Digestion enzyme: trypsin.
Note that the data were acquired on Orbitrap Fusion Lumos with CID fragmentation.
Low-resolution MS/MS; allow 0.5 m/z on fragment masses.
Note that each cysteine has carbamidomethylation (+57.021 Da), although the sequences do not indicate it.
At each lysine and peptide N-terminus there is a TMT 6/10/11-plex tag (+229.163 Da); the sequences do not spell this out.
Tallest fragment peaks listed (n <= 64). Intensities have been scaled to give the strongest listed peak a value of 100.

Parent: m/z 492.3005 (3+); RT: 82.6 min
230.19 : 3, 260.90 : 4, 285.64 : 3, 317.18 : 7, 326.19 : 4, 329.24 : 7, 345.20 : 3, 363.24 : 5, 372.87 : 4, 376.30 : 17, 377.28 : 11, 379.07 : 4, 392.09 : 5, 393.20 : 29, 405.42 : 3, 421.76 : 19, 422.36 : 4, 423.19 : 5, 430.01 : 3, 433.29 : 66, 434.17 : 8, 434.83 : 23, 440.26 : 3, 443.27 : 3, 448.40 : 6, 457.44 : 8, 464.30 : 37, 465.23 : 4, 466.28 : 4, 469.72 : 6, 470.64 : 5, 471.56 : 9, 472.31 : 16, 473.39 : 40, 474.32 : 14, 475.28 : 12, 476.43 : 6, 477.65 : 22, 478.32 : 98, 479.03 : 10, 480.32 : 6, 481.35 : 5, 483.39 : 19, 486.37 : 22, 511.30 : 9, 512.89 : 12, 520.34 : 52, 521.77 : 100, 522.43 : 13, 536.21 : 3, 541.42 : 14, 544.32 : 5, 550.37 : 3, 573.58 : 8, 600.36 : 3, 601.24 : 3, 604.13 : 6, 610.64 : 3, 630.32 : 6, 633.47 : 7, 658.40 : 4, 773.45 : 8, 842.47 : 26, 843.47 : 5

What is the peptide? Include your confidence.
EIQLEISGK, 0.99

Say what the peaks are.
  376.30 y1
  433.29 y2
  520.34 y3
  633.47 y4
  317.18 y4^2
  472.31 b2
  600.36 b3
  842.47 b5
  421.76 b5^2
  478.32 b6^2
  521.77 b7^2
  512.89 b7-H2O^2
  541.42 b8-H2O^2
  486.37 prec-H2O^3
  434.17 y2 isotope
  843.47 b5 isotope

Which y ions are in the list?
y1, y2, y3 and y4.